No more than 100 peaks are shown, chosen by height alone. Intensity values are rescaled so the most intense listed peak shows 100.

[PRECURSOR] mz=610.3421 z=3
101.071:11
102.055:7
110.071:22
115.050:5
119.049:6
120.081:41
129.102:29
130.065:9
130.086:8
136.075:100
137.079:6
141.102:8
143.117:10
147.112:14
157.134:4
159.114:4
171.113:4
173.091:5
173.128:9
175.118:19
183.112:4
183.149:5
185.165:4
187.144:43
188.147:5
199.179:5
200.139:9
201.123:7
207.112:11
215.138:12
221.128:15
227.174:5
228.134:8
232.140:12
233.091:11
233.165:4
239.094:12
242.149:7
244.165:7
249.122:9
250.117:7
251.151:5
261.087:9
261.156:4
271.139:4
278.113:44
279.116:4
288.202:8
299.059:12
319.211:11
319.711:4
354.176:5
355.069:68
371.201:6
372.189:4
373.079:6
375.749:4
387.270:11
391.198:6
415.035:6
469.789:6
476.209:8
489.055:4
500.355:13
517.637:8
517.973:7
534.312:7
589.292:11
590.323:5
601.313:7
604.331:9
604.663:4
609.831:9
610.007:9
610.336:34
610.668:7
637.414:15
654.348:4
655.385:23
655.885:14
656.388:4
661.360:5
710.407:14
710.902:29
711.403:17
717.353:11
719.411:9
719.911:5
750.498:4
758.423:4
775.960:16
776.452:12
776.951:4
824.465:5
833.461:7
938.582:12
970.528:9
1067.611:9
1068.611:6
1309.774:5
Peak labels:
101.071 immonium Q
102.055 immonium E
110.071 immonium H
136.075 immonium Y
137.079 immonium Y isotope
175.118 y1
261.087 b2-H2O
288.202 y2
319.211 y5(2+)
319.711 y5(2+) isotope
375.749 y6(2+)
387.270 y3
469.789 y8(2+)
500.355 y4
517.637 y12(3+)
517.973 y12(3+) isotope
534.312 y9(2+)
604.331 precursor-H2O(3+)
604.663 precursor-H2O(3+) isotope
610.336 precursor(3+)
610.668 precursor(3+) isotope
637.414 y5
655.385 y10(2+)
655.885 y10(2+) isotope
656.388 y10(2+) 2nd isotope
710.407 y11-H2O(2+)
710.902 y11-NH3(2+)
711.403 y11-NH3(2+) isotope
719.411 y11(2+)
719.911 y11(2+) isotope
750.498 y6
775.960 y12(2+)
824.465 y13-H2O(2+)
833.461 y13(2+)
938.582 y8
1067.611 y9
1068.611 y9 isotope
1309.774 y10
Proposed sequence: YDIQK[GG]ESTLHLVLR (probable, 90%)
Modified residues: a diglycine remnant of ubiquitin on K5 | Chemical formula: C81H133N23O25 | Theoretical neutral mass: 1827.9843 Da | Precursor error: +11.0 ppm | Cleavages seen: 12 of 13 | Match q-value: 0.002 | Precursor neutral mass: 1828.004 Da

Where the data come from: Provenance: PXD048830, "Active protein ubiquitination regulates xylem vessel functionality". Biological source: Arabidopsis thaliana. Experimental condition: material: seedling; treatment: dexamethasone (DEX); dose: 10 uM; time: 6 h; medium: Murashige and Skoog medium; extract: ubiquitin remnant (K-ε-GG) peptide immunoprecipitation. Enzyme used for proteolysis: trypsin. Instrument: Q Exactive Plus, HCD.